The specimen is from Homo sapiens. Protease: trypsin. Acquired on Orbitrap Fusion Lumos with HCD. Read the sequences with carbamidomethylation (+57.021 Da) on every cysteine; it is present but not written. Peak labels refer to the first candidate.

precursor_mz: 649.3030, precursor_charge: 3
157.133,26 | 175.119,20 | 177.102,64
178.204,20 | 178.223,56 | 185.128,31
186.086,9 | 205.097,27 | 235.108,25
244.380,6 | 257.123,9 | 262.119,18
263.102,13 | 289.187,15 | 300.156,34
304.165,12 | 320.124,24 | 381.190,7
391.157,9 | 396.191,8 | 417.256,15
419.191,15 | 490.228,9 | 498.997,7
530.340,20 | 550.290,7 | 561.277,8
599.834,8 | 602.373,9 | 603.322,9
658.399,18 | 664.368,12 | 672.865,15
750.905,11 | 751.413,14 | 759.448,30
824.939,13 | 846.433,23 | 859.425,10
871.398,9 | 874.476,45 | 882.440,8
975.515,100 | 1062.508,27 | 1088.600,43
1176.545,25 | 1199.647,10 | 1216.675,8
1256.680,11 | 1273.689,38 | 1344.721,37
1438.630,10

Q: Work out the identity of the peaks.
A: 177.102 -> a2, 1062.508 -> y9, 205.097 -> b2, 1176.545 -> y10, 846.433 -> y7, 262.119 -> b3, 419.191 -> GFVD internal, 289.187 -> y3, 304.165 -> GFV internal, 1438.630 -> y12, 871.398 -> y15++

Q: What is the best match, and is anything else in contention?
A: GFGFVDFNSEEDAK(gg)AAK
ID confidence: 95%
Lower-ranked matches: none close